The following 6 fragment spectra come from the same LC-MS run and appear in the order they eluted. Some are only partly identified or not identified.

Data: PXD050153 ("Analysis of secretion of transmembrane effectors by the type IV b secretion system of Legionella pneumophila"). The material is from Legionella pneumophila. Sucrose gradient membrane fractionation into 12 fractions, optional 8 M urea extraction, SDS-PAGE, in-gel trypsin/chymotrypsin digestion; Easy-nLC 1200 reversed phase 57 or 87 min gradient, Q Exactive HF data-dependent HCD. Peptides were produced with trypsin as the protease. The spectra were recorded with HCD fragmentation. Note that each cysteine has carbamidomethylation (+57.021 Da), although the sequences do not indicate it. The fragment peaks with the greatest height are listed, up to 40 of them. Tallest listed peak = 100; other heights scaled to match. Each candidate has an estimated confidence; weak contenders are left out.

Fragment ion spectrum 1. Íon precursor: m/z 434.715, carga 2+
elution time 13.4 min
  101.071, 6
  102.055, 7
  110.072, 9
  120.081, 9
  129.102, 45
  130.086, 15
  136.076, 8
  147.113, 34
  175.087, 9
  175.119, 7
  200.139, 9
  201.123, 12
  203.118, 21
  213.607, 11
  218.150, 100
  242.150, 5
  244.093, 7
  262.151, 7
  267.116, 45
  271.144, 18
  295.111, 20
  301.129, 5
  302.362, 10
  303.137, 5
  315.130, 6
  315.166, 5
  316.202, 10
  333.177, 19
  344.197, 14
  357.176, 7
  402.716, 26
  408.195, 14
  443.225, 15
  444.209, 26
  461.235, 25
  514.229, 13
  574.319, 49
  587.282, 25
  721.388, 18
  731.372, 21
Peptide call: M[Oxidation]FIQDAK [99%]
Cleavages seen: 6 of 6
Order not fixed by the main ion series: none
Assigned peaks:
101.071  imm(Q)
120.081  imm(F)
129.102  y1-18
130.086  y1-17
147.113  y1
200.139  y2-18
201.123  y2-17
218.150  y2
242.150  internal-IQ
244.093  internal-QD
267.116  a2
295.111  b2
315.130  internal-QDA
315.166  y3-18
333.177  y3
344.197  b3-64
357.176  internal-IQD
402.716  precursor-64^2+
408.195  b3
443.225  y4-18
444.209  y4-17
461.235  y4
574.319  y5
587.282  b5-64
721.388  y6

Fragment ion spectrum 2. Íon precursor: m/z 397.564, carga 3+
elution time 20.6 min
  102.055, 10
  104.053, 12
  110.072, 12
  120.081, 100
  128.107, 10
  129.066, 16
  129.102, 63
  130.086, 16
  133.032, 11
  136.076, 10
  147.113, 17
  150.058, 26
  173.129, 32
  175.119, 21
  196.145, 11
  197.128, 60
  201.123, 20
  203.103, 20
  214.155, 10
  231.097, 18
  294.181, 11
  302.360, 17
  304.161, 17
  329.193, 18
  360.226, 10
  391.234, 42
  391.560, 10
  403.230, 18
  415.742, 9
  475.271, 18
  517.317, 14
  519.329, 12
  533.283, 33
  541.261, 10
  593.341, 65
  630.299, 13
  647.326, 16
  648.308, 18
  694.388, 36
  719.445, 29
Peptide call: QITESLKPFK [99%]
Cleavages seen: 6 of 9
Order not fixed by the main ion series: Q1-I2, T3-E4, S5-L6
Assigned peaks:
102.055  imm(E)
120.081  imm(F)
129.102  y1-18
130.086  y1-17
147.113  y1
214.155  a2
294.181  y2
360.226  y6^2+
391.234  y3
391.560  precursor-18^3+
415.742  y7-18^2+
475.271  y8^2+
519.329  y4
541.261  b5-18
719.445  y6

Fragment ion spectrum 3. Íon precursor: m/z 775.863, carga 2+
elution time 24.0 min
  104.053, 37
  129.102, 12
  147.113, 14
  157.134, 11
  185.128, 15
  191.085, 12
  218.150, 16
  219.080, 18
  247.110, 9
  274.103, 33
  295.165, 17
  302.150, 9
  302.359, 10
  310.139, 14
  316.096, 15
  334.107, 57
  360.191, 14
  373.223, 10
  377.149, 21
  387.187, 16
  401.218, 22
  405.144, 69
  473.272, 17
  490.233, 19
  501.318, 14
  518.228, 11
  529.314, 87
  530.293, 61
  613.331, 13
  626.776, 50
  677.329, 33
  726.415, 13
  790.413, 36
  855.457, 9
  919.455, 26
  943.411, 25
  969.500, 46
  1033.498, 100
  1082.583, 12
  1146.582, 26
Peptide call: MSDAINELM[Oxidation]GPGTAK [99%]
Cleavages seen: 11 of 14
Source protein: Flagellar P-ring protein (flgI, Q5ZW64)
Order not fixed by the main ion series: M1-S2, P11-T13
Assigned peaks:
104.053  imm(M)
129.102  y1-18
147.113  y1
157.134  internal-AI-28
185.128  internal-AI
191.085  a2
218.150  y2
219.080  b2
274.103  internal-SDA
316.096  b3-18
334.107  b3
377.149  a4
387.187  internal-SDAI
405.144  b4
473.272  y5
490.233  a5
518.228  b5
530.293  y6
613.331  y7-64
677.329  y7
726.415  y8-64
790.413  y8
855.457  y9-64
919.455  y9
969.500  y10-64
1033.498  y10
1082.583  y11-64
1146.582  y11

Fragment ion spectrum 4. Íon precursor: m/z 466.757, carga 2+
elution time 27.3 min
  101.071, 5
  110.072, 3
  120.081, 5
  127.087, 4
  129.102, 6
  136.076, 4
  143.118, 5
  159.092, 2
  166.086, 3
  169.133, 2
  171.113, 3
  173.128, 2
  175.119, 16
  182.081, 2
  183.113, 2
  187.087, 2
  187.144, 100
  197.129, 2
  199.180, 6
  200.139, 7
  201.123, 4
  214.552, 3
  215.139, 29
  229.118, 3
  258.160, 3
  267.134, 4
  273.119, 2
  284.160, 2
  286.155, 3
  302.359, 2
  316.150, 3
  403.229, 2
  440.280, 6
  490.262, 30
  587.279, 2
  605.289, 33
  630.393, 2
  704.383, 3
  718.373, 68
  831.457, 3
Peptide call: TLLDSIDR [99%]
Cleavages seen: 6 of 7
Order not fixed by the main ion series: I6-D7
Assigned peaks:
173.128  internal-SI-28
175.119  y1
183.113  internal-SI-18
187.144  a2
197.129  b2-18
201.123  internal-SI
215.139  b2
229.118  internal-LD
273.119  y2-17
316.150  internal-LDS
403.229  y3
490.262  y4
587.279  y5-18
605.289  y5
718.373  y6
831.457  y7

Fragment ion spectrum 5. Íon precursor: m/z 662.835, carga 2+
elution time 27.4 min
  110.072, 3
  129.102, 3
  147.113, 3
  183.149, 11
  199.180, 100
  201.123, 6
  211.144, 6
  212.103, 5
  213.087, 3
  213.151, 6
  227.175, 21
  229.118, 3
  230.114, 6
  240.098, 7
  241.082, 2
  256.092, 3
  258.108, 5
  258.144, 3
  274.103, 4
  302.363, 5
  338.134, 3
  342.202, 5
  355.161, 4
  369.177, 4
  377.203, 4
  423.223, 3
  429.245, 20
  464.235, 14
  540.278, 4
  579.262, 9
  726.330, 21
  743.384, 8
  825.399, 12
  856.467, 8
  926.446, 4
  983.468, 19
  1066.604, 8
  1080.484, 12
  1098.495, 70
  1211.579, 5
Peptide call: LIDGTVFDSTEK [99%]
Cleavages seen: 10 of 11
Order not fixed by the main ion series: T10-E11
Assigned peaks:
129.102  y1-18
147.113  y1
199.180  a2
201.123  internal-TV
227.175  b2
229.118  internal-ID
256.092  internal-DGT-18
258.144  y2-18
274.103  internal-DGT
342.202  b3
377.203  y3
464.235  y4
579.262  y5
726.330  y6
825.399  y7
926.446  y8
983.468  y9
1080.484  y10-18
1098.495  y10
1211.579  y11

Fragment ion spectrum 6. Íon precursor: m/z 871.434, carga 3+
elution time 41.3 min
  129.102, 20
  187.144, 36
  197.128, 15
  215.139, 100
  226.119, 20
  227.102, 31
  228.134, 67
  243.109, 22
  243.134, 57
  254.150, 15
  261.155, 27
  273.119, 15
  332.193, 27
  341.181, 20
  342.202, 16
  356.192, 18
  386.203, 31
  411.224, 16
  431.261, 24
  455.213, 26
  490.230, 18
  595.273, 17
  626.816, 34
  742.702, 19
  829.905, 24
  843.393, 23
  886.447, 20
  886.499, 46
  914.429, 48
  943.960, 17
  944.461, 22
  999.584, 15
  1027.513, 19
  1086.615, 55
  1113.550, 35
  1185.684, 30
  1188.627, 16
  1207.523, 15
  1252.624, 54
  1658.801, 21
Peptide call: LTGNPEIDLPILQHEVSYTDDNK picked at isotope +1 [75%] / LTGDPEIDLPILQHEVSYTDDNK [15%]
More than one peptide fits the precursor and some of the fragments.
Assigned peaks under the best match:
129.102  y1-18
187.144  a2
197.128  b2-18
215.139  b2
254.150  b3-18
261.155  y2
273.119  internal-TGN
342.202  internal-IDL
386.203  b4
455.213  internal-PEID
595.273  b6-17
829.905  y14^2+
886.447  y15^2+
943.960  y16^2+
944.461  y16^2+ 13C
1113.550  y19^2+
1207.523  y10
1658.801  y14